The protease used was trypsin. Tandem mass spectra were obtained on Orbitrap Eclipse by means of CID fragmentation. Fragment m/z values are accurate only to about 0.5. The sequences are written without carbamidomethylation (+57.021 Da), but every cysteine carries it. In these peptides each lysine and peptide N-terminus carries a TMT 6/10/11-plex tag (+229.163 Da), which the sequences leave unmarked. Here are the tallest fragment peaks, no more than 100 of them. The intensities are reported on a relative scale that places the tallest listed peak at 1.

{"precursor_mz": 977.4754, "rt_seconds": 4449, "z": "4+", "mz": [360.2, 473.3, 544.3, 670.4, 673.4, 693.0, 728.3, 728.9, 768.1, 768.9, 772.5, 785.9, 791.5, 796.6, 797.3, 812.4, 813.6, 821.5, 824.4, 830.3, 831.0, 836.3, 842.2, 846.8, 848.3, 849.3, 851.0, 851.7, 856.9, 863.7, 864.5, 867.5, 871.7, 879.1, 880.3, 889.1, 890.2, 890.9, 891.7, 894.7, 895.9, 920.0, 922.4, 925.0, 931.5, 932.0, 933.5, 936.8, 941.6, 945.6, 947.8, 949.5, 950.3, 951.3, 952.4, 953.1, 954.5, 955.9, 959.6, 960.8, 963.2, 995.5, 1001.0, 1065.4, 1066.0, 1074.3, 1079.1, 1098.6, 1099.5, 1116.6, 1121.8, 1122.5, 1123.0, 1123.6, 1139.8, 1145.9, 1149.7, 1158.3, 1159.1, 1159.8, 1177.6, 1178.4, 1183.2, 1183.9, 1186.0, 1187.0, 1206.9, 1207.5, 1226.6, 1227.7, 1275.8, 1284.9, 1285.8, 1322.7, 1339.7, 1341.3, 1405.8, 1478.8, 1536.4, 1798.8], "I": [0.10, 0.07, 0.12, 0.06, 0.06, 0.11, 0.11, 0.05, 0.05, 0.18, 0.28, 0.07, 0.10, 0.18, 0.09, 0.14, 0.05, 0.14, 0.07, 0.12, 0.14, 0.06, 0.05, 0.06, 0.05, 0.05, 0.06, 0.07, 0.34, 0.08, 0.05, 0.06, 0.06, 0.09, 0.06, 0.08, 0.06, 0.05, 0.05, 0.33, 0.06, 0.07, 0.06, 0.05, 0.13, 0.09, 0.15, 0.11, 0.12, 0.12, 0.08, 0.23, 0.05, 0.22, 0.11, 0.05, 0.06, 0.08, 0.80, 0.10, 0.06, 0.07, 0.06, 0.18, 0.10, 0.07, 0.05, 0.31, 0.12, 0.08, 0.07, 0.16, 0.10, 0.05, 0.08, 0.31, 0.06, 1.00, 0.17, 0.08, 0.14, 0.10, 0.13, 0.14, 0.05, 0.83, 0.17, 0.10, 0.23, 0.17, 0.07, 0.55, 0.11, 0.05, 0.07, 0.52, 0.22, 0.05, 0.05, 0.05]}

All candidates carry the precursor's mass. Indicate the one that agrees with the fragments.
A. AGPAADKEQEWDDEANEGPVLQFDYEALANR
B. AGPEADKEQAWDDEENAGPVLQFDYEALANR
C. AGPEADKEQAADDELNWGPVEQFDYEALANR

B

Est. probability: 99%
Labelled peaks:
360.2  y3
473.3  y4
544.3  y5
670.4  y11^2
673.4  y6
693.0  b9^2
728.3  b10^2
821.5  b11^2
836.3  y7
879.1  b12^2
933.5  y8-18
936.8  b13^2
951.3  y8
952.4  y8 M+1
1001.0  b14^2
1065.4  b15^2
1098.6  y9
1099.5  y9 M+1
1122.5  b16^2
1158.3  b17^2
1177.6  b18-18^2
1187.0  b18^2
1226.6  y10 or y21^2
1284.9  b20^2
1322.7  y11-17
1339.7  y11
1341.3  b21^2
1478.8  b23^2
1536.4  b24^2